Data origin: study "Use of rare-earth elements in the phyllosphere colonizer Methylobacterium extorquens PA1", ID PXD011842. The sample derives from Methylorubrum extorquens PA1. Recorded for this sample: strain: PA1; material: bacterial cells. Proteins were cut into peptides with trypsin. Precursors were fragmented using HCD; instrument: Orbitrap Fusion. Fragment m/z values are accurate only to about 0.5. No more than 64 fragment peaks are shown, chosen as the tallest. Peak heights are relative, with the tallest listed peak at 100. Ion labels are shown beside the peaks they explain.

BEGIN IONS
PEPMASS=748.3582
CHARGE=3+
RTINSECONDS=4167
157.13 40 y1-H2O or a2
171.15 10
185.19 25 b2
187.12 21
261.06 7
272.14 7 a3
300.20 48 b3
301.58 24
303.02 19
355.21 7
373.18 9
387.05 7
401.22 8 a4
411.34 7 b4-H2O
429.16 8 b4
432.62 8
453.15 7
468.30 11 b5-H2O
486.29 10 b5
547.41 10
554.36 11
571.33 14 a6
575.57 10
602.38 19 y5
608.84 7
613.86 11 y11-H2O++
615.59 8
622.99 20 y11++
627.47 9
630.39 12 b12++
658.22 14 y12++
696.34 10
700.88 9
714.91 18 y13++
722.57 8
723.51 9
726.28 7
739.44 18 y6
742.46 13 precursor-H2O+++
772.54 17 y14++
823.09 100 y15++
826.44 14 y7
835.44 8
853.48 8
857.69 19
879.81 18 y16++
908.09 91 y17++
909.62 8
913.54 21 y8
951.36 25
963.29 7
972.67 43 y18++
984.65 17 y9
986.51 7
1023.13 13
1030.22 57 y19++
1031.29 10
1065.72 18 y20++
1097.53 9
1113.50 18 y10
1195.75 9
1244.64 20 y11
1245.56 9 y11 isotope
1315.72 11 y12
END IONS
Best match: LADEGITDLAMEASSHGIEQR 0.99
Modified residues: none; From protein: UDP-N-acetylmuramoyl-L-alanyl-D-glutamate--2,6-diaminopimelate ligase (murE, A0AAX3WGY6); Observed mass: 2242.053 Da; Order not fixed by the main ion series: G17-R21